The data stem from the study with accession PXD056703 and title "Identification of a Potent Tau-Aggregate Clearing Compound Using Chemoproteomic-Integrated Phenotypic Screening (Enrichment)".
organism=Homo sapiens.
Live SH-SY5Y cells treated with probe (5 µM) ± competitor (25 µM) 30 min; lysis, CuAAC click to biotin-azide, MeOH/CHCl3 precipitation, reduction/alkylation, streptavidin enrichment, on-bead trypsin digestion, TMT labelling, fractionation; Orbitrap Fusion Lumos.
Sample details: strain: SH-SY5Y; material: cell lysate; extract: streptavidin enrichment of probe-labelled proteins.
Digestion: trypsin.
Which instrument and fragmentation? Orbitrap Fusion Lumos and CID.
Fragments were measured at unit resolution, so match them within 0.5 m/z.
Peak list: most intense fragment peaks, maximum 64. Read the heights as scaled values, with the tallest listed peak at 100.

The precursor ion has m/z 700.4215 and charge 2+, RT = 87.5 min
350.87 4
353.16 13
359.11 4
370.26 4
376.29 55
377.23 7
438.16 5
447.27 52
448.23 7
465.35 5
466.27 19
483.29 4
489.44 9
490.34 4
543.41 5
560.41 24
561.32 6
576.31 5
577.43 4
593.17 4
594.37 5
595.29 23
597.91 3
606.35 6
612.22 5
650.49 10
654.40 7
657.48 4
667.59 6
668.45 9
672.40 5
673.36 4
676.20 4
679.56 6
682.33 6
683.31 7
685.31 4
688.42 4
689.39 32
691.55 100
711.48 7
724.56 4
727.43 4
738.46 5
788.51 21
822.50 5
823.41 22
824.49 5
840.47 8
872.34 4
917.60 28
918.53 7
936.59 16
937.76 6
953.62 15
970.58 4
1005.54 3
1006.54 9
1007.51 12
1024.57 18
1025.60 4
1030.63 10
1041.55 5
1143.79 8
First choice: QQLIEVEIAK(+229.16)
How sure: confident
Mods: a TMT 6/10/11-plex tag on K10
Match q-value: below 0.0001
Taxon: Homo sapiens
Measured neutral mass: 1398.828 Da
Order not shown by the fragments: none
Matched peaks: 376.29 is y1, 447.27 is y2, 560.41 is y3, 689.39 is y4, 788.51 is y5, 917.60 is y6, 1030.63 is y7, 1143.79 is y8, 370.26 is b3, 483.29 is b4, 711.48 is b6, 840.47 is b7, 953.62 is b8, 1024.57 is b9, 543.41 is y3-NH3, 672.40 is y4-NH3, 353.16 is b3-NH3, 465.35 is b4-H2O, 466.27 is b4-NH3, 594.37 is b5-H2O, 595.29 is b5-NH3, 822.50 is b7-H2O, 823.41 is b7-NH3, 936.59 is b8-NH3, 1006.54 is b9-H2O, 1007.51 is b9-NH3, 691.55 is parent-H2O++, 377.23 is y1 isotope, 448.23 is y2 isotope, 561.32 is y3 isotope, 824.49 is b7-NH3 isotope, 918.53 is y6 isotope, 937.76 is b8-NH3 isotope, 1025.60 is b9 isotope